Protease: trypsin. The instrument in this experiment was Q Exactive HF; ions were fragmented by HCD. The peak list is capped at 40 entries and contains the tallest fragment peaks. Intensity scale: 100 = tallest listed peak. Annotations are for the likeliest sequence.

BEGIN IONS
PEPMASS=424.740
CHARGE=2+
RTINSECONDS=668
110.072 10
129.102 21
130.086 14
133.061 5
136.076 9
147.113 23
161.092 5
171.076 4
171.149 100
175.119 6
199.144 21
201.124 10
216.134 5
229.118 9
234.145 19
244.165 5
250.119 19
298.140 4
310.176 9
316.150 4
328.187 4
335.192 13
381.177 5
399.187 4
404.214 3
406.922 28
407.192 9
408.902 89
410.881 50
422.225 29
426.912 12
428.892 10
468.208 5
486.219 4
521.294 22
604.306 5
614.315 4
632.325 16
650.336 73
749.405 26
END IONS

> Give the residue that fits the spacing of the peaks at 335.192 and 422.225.
The separation is 87.033, consistent with serine (S) at residue mass 87.032.

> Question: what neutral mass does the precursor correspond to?
Neutral mass = 2 × (m/z − 1.00728) = 847.465 Da.

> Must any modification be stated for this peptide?
No, there is none to report.

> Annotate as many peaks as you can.
y_1-H2O = 129.102, y_1-NH3 = 130.086, y_1 = 147.113, a_2 = 171.149, b_2 = 199.144, int VE-CO = 201.124, y_2-H2O = 216.134, int VE = 229.118, y_2 = 234.145, int EVS-H2O = 298.140, b_3-H2O = 310.176, int EVS = 316.150, b_3 = 328.187, y_3 = 335.192, y_4-H2O = 404.214, y_4 = 422.225, y_5 = 521.294, y_6-H2O = 632.325, y_6 = 650.336, y_7 = 749.405

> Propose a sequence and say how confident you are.
VVEVSTSK
Conf.: 99%
Other candidates: none close